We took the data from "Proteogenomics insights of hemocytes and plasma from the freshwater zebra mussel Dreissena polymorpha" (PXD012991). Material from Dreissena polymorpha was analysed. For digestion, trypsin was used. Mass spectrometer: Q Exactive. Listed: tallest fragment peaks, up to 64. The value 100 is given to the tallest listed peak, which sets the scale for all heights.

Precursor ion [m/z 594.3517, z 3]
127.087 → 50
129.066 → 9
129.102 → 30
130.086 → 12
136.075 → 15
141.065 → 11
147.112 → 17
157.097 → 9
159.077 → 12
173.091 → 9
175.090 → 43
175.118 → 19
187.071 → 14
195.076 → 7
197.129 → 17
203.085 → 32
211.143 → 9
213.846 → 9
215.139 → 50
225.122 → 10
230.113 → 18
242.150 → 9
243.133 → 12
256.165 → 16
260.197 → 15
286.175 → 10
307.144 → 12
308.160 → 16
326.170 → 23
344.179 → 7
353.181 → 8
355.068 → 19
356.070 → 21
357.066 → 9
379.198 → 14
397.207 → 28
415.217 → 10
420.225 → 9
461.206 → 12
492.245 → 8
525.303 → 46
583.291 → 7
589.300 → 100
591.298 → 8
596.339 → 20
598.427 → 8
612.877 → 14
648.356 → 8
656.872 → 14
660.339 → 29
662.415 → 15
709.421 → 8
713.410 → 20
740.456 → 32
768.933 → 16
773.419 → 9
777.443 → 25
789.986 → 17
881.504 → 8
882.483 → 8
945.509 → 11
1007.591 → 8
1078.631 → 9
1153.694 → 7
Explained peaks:
129.102: y1-H2O
130.086: y1-NH3
147.112: y1
175.090: a2
203.085: b2
260.197: y2
598.427: y5
612.877: y12^2
662.415: y13^2
740.456: y15^2
789.986: y16^2
1153.694: y11
Likeliest peptide: AMVGVVAGGGRIDKPILK
Reliability: fairly confident, 90%
Modified residues: none
Monoisotopic mass: 1780.0393 Da
Precursor error: -3.4 ppm
Matched intensity: 22%
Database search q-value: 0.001
Taxon: Dreissena polymorpha
Neutral mass: 1780.033 Da
Order not shown by the fragments: A1-M2, G4-V5, G8-D13, K14-I16
Probable co-eluting peptide: EITALAPPTM(+15.99)K (2+), giving b2 243.133, b3 344.179, b4 415.217, y4 492.245, y5 589.300, y6 660.339, y7 773.419, y9 945.509